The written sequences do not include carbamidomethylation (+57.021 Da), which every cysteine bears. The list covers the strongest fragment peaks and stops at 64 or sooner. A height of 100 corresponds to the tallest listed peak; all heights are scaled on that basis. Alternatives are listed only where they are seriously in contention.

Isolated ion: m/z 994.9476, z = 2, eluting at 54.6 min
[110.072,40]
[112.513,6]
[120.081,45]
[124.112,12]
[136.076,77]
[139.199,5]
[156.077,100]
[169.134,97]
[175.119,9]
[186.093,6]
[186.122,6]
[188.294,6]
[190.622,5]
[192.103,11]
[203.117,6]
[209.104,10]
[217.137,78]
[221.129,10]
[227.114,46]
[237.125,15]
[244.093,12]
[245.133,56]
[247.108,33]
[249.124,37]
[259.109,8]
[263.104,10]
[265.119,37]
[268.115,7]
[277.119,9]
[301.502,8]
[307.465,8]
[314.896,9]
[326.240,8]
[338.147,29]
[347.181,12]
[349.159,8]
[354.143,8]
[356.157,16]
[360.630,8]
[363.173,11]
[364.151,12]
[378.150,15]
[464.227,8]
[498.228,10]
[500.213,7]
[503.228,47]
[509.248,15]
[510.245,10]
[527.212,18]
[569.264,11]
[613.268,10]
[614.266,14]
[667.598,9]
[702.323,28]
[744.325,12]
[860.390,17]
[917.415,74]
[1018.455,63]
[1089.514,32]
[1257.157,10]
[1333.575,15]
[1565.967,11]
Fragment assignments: 110.07 -> Imm-H; 120.08 -> Imm-F; 136.08 -> Imm-Y; 156.08 -> y1; 209.10 -> y2-H2O; 217.14 -> a2; 221.13 -> internal-TF-CO; 227.11 -> y2; 237.13 -> internal-YT-CO; 244.09 -> internal-DQ; 245.13 -> b2; 247.11 -> internal-YT-H2O; 249.12 -> internal-TF; 259.11 -> internal-FE-H2O; 263.10 -> internal-FD; 265.12 -> internal-YT; 277.12 -> internal-FE; 338.15 -> y3-H2O; 356.16 -> y3; 364.15 -> internal-TFD; 503.23 -> y4; 509.25 -> b4; 527.21 -> internal-YTFD; 613.27 -> y5-H2O; 614.27 -> y5-NH3; 702.32 -> y6; 860.39 -> y8; 917.42 -> y9; 1018.46 -> y10
Best hit: LMYTFDQATGGTAQFEAH isolated at M+1
Confidence in the match: 90%
Intensity explained: 70% | Taxon: Homo sapiens | Precursor neutral mass: 1987.881 Da (M+1 peak)

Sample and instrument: This sample is of Homo sapiens origin. Spectra were acquired by HCD fragmentation.